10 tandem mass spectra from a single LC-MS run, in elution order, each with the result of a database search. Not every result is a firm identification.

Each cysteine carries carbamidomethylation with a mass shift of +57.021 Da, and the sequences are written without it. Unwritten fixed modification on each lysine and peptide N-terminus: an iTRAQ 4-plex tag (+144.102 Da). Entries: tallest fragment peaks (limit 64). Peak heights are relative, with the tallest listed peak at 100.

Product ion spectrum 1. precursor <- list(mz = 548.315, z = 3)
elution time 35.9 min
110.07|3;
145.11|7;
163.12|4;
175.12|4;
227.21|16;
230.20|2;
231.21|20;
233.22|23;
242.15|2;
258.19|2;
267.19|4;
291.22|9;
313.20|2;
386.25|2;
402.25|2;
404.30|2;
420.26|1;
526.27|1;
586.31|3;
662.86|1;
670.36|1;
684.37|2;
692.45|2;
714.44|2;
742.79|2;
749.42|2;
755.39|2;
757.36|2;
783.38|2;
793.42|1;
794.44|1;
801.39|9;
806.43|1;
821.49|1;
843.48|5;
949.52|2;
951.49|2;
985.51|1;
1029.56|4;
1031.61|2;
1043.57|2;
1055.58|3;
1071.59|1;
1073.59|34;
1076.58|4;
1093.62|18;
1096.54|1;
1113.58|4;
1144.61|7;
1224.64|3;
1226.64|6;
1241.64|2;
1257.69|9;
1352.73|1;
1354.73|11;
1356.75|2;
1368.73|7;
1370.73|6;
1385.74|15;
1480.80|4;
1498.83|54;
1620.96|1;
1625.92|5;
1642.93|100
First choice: LQLTAEEKEK with a sodium ion in place of a proton (+21.982 Da) (unlocalised) (confidence 40%)
Precursor neutral mass: 1641.923 Da
Annotation: 145.11 (whole tag) | 230.20 (a1) | 258.19 (b1) | 291.22 (y1) | 386.25 (b2) | 402.25 (y2-H2O) | 420.26 (y2) | 684.37 (y9-H2O(2+)) | 692.45 (y3) | 821.49 (y4) | 951.49 (b7) | 1043.57 (y6) | 1144.61 (y7) | 1257.69 (y8) | 1352.73 (b9) | 1368.73 (y9-NH3) | 1385.74 (y9) | 1642.93 (prec)

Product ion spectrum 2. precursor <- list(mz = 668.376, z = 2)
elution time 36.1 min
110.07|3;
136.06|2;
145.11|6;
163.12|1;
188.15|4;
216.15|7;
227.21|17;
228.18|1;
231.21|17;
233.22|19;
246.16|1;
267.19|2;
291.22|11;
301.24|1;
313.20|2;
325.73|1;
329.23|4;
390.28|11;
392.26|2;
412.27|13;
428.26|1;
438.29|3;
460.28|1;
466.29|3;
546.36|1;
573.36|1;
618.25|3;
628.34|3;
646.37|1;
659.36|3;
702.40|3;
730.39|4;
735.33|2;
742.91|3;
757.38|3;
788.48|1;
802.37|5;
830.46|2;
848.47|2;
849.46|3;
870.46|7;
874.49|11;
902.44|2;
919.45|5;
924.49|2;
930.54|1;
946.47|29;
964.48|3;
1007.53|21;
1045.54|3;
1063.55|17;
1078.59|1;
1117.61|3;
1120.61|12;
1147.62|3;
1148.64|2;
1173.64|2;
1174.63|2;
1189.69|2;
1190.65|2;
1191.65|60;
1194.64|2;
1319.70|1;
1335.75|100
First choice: AIHIETDVK + a sodium ion in place of a proton (+21.982 Da) (site open) (confidence 90%)
Precursor neutral mass: 1334.737 Da
Annotation: 110.07 (Imm-H) | 145.11 (whole tag) | 188.15 (a1) | 216.15 (b1) | 291.22 (y1) | 301.24 (a2) | 329.23 (b2) | 390.28 (y2) | 438.29 (a3) | 466.29 (b3) | 628.34 (y4) | 757.38 (y5) | 870.46 (y6) | 946.47 (b7) | 1007.53 (y7) | 1045.54 (b8) | 1120.61 (y8) | 1335.75 (prec)

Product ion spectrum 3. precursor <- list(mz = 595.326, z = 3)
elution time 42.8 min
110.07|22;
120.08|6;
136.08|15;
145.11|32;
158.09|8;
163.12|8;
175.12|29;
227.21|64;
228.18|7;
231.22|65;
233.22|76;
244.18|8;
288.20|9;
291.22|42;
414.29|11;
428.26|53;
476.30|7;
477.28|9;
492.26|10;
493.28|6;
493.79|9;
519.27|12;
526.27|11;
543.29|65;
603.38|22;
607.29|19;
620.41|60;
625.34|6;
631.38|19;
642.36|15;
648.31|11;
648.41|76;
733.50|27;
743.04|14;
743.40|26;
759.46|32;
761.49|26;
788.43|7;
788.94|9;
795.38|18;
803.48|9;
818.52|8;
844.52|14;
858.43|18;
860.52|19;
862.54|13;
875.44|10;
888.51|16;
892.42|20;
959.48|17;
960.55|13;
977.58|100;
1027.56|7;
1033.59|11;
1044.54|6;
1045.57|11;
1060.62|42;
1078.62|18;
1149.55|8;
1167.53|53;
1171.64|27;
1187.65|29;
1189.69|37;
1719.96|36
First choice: LRPHLTDTVN(deam)GM(ox)IR (confidence 98%)
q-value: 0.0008; Precursor neutral mass: 1782.956 Da; Order not shown by the fragments: L1-R2, P3-H4, D7-T8, G11-M12
Annotation: 110.07 (Imm-H) | 145.11 (whole tag) | 158.09 (y1-NH3) | 175.12 (y1) | 288.20 (y2) | 414.29 (b2) | 428.26 (y4-CH4SO) | 492.26 (y4) | 543.29 (y5-CH4SO) | 607.29 (y5) | 620.41 (a4) | 631.38 (b4-NH3) | 642.36 (y6-CH4SO) | 648.41 (b4) | 733.50 (a5) | 743.40 (y7-CH4SO) | 761.49 (b5) | 844.52 (b6-H2O) | 858.43 (y8-CH4SO) | 862.54 (b6) | 959.48 (y9-CH4SO) | 1078.62 (b8)

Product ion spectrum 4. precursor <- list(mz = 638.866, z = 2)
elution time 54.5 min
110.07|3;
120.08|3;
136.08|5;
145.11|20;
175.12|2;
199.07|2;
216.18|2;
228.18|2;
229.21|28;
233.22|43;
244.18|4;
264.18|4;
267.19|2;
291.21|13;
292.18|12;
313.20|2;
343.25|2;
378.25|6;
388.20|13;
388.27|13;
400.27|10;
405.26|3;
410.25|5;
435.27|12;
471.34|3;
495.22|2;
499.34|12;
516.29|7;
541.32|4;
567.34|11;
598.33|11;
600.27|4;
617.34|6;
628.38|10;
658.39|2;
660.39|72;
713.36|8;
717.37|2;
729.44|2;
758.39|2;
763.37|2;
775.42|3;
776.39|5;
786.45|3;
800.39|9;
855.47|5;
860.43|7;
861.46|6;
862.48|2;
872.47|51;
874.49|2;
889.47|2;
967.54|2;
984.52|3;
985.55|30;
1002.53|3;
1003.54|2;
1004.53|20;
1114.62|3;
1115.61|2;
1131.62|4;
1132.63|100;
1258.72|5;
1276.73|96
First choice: not identified
Precursor neutral mass: 1275.717 Da

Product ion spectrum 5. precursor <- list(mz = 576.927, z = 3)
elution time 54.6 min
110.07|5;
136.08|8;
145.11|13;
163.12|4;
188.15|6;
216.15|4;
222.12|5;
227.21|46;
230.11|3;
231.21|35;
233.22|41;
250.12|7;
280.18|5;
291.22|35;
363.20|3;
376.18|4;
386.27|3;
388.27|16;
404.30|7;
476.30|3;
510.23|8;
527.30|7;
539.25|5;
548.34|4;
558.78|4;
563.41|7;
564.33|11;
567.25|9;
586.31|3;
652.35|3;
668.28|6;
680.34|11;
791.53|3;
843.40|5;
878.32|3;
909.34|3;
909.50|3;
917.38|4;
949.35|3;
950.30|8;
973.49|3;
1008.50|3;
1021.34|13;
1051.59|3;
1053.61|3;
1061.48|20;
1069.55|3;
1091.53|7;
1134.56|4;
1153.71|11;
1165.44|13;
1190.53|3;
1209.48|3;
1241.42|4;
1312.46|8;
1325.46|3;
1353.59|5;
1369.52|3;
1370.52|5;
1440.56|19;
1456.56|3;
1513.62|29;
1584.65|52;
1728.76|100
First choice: ACYESCLDCIK with a sodium ion in place of a proton (+21.982 Da) (unlocalised) (confidence 90%)
Precursor neutral mass: 1727.759 Da
Annotation: 136.08 (Imm-Y) | 145.11 (whole tag) | 188.15 (a1) | 216.15 (b1) | 291.22 (y1) | 376.18 (b2) | 404.30 (y2) | 539.25 (b3) | 564.33 (y3) | 668.28 (b4) | 1061.48 (y7) | 1165.44 (b8) | 1190.53 (y8) | 1325.46 (b9) | 1353.59 (y9) | 1513.62 (y10) | 1728.76 (prec)

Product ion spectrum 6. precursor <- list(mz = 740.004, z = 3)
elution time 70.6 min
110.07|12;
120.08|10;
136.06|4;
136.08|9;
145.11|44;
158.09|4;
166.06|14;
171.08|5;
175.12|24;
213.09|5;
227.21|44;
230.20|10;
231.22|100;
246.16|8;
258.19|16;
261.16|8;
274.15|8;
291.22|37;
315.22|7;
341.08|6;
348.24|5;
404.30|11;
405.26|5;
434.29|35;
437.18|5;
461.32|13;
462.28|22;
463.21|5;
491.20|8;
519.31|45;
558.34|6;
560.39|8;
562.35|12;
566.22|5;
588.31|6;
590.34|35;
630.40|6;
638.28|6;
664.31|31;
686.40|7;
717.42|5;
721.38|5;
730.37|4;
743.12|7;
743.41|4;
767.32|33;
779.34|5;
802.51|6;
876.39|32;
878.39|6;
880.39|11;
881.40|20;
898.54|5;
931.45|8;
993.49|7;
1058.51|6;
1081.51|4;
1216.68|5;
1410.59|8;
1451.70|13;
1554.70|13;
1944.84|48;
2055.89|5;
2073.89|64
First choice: no reliable match
Precursor neutral mass: 2216.990 Da

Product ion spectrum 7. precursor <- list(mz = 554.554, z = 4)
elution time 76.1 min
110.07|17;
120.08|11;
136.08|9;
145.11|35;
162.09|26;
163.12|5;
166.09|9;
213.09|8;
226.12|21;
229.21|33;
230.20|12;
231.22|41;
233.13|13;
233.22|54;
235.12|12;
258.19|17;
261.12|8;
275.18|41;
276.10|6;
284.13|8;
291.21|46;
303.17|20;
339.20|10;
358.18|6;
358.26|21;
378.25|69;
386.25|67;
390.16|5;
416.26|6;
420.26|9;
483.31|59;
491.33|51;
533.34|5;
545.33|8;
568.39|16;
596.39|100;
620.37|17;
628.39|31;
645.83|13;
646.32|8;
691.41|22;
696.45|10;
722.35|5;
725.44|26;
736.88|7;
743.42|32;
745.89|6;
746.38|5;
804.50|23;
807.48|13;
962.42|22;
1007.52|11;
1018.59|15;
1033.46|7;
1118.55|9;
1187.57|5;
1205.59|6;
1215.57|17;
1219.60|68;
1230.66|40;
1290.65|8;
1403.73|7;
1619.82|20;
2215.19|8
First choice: LPQLPYEPDALSPHLSK with a sodium ion in place of a proton (+21.982 Da); the site is not settled (confidence 90%)
Precursor neutral mass: 2214.187 Da
Annotation: 110.07 (Imm-H) | 136.08 (Imm-Y) | 145.11 (whole tag) | 226.12 (PQ internal) | 230.20 (a1) | 233.13 (PY-CO internal) | 235.12 (PH internal) | 258.19 (b1) | 261.12 (PY internal) | 291.21 (y1) | 339.20 (PQL internal) | 378.25 (y2) | 390.16 (PYE internal) | 483.31 (b3) | 491.33 (y3) | 568.39 (a4) | 596.39 (b4) | 628.39 (y4) | 725.44 (y5) | 1219.60 (b9) | 1230.66 (y10) | 1290.65 (b10) | 1403.73 (b11) | 1619.82 (y13) | 2215.19 (prec)

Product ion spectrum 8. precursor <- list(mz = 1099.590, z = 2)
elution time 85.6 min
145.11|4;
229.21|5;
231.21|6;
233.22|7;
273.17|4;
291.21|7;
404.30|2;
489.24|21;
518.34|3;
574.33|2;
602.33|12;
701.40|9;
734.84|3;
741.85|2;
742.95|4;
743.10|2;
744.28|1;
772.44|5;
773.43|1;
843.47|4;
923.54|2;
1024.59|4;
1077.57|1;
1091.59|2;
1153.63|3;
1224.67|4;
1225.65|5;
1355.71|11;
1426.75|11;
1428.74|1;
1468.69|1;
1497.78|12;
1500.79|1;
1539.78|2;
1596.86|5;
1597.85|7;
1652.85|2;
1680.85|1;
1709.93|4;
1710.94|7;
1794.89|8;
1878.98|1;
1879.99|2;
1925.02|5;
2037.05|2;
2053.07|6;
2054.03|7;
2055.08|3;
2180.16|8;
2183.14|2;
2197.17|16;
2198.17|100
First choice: unknown
Precursor neutral mass: 2197.165 Da

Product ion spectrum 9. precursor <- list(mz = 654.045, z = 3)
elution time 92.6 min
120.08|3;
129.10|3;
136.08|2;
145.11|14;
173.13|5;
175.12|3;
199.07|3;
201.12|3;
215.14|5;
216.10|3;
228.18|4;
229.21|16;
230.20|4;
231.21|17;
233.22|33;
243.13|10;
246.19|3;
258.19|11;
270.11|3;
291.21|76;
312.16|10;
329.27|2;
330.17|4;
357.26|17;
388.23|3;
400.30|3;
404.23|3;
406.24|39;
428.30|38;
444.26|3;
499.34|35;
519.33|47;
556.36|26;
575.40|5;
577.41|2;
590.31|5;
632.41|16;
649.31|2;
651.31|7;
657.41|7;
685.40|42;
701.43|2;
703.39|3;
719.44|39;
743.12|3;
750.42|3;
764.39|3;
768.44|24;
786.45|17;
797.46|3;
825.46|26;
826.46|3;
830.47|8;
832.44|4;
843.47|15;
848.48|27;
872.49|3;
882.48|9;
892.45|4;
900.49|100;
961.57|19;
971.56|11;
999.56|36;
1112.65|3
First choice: LVAAGETGGVLESLLDK (confidence 99%)
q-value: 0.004; Precursor neutral mass: 1959.113 Da; Order not shown by the fragments: none
Annotation: 145.11 (whole tag) | 173.13 (SL-CO internal) | 201.12 (SL internal) | 215.14 (LE-CO internal) | 216.10 (TGG internal) | 230.20 (a1) | 243.13 (LE internal) | 258.19 (b1) | 291.21 (y1) | 312.16 (LES-H2O internal) | 329.27 (a2) | 330.17 (LES internal) | 357.26 (b2) | 388.23 (y2-H2O) | 400.30 (a3) | 406.24 (y2) | 428.30 (b3) | 499.34 (b4) | 519.33 (y3) | 556.36 (b5) | 632.41 (y4) | 657.41 (a6) | 685.40 (b6) | 701.43 (y5-H2O) | 719.44 (y5) | 768.44 (b7-H2O) | 786.45 (b7) | 825.46 (b8-H2O) | 830.47 (y6-H2O) | 843.47 (b8) | 848.48 (y6) | 882.48 (b9-H2O) | 900.49 (b9) | 961.57 (y7) | 971.56 (a10) | 999.56 (b10) | 1112.65 (b11)

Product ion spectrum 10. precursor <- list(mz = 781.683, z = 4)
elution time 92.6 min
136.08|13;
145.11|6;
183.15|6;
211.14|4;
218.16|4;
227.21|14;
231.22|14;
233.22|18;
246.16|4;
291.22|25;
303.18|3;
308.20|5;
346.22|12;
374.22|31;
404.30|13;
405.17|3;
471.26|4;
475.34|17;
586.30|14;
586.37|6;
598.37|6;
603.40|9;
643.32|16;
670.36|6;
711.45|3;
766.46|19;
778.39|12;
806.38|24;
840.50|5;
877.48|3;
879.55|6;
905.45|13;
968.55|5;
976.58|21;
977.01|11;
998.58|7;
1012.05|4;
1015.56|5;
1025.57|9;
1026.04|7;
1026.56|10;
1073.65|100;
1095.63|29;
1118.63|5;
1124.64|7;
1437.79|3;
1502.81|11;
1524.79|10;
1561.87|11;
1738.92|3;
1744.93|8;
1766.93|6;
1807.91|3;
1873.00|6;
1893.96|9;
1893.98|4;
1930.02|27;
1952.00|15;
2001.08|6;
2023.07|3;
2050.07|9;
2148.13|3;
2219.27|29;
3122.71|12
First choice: TGAPDGYVPLKDLEQGVPPLYQAIK plus a sodium ion in place of a proton (+21.982 Da), site not determined (confidence 90%)
Precursor neutral mass: 3122.703 Da
Annotation: 136.08 (Imm-Y) | 145.11 (whole tag) | 183.15 (PL-CO internal) | 211.14 (PL internal) | 218.16 (a1) | 246.16 (b1) | 291.22 (y1) | 303.18 (b2) | 308.20 (PPL internal) | 346.22 (a3) | 374.22 (b3) | 404.30 (y2) | 471.26 (PPLY internal) | 475.34 (y3) | 586.30 (b5) | 586.37 (y4-NH3) | 603.40 (y4) | 643.32 (b6) | 670.36 (PPLYQA internal) | 766.46 (y5) | 778.39 (a7) | 806.38 (b7) | 879.55 (y6) | 905.45 (b8) | 1026.04 (b17(2+)) | 1073.65 (y8) | 1524.79 (b12) | 1738.92 (a14) | 1766.93 (b14) | 1952.00 (b16) | 2148.13 (b18) | 2219.27 (y17)

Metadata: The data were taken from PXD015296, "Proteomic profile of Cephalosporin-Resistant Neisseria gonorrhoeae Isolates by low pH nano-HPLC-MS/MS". Sample species: Neisseria gonorrhoeae. The study compares the whole-cell proteomes of three extended-spectrum cephalosporin-resistant Neisseria gonorrhoeae clinical isolates with the susceptible reference strain ATCC 49226 to explore resistance mechanisms. All four strains were labelled with iTRAQ 4plex, mixed, and fractionated by high-pH reversed-phase chromatography before low-pH nano-LC-MS/MS. Cells grown 20 h on GC agar, lysed in urea/SDS with sonication, reduced, alkylated, acetone-precipitated, trypsin-digested, iTRAQ 4plex labelled and pooled; high-pH RP fractionation into 12 fractions; nano-LC C18 on Q Exactive. Conditions of this sample: material: cells; medium: GC agar; time: 20 h growth; extract: whole-cell lysate, tryptic peptides; itraq channels: reference strain ATCC 49226 (114) and three cephalosporin-resistant clinical isolates (115, 116, 117). Proteins were digested with trypsin. Spectra from Q Exactive.